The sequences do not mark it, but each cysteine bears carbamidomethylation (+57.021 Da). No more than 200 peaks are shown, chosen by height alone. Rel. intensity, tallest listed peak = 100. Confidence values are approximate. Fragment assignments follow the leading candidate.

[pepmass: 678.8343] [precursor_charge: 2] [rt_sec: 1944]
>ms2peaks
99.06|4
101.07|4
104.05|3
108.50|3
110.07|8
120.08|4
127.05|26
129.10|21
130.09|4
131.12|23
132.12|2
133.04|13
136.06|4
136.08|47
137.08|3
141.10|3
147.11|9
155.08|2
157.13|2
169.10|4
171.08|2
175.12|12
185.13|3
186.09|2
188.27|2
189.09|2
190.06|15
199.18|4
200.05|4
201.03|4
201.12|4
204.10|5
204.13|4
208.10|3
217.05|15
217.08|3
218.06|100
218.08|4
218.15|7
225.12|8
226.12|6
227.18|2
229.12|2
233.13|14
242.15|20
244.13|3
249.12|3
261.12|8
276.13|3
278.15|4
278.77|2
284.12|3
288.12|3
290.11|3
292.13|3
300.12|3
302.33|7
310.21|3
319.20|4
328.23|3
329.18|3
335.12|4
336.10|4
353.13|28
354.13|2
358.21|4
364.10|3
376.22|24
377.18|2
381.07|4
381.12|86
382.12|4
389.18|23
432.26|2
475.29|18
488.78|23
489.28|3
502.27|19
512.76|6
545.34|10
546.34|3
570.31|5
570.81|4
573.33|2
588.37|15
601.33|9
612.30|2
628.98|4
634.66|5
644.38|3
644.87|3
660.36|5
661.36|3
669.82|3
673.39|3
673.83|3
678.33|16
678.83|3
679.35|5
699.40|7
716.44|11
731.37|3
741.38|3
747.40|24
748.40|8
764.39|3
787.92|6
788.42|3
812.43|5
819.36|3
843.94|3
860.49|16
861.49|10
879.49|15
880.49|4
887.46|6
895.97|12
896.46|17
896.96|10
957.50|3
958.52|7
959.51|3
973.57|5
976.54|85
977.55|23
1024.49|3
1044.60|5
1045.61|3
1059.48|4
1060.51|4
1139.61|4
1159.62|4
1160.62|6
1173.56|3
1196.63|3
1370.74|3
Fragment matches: {"147.11": "y1 +K", "218.15": "y2 +A", "319.20": "y3 +T", "376.22": "y4 +G", "475.29": "y5 +V", "588.37": "y6 +L", "716.44": "y7 +Q", "879.49": "y8 +Y", "976.54": "y9 +P", "488.78": "y9 2+", "1139.61": "y10 +Y", "570.31": "y10 2+", "1196.63": "y11 +G", "218.06": "b2 +CG", "381.12": "b3 +Y", "129.10": "y1-H2O", "130.09": "y1-NH3", "201.12": "y2-NH3", "358.21": "y4-H2O", "699.40": "y7-NH3", "200.05": "b2-H2O", "133.04": "a1", "190.06": "a2", "353.13": "a3", "233.13": "internal-YP-CO", "261.12": "internal-YP", "389.18": "internal-PYQ", "502.27": "internal-PYQL", "601.33": "internal-PYQLV", "101.07": "immonium Q", "136.08": "immonium Y", "137.08": "immonium Y M+1", "354.13": "a3 M+1", "382.12": "b3 M+1", "489.28": "y9 2+ M+1", "570.81": "y10 2+ M+1", "880.49": "y8 M+1", "977.55": "y9 M+1"}
Ranking:
#1 CGYPYQLVGTAK (99%)
Theoretical neutral mass: 1355.6544 Da; Precursor error: -0.2 ppm; Intensity explained: 57%; Bond coverage: 11 of 11; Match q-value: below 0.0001; Precursor neutral mass: 1355.654 Da; Order taken from the database: none
Likely interfering peptide: LQSETADKDAIISDLKER/3 at m/z 678.02, with y1 175.12, b2 242.15, b3 329.18, y3 432.26, y4 545.34, y5 660.36, y6 747.40, y7 860.49, y8 973.57, y9 1044.60

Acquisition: The sample under study is from Giardia duodenalis assemblage B. Recorded for this sample: strain: WBC6; material: trophozoites; genotype: wild type (untransfected); medium: modified TYI-S-33. Digestion of the proteins employed trypsin. Instrument = Q Exactive HF; fragmentation = HCD.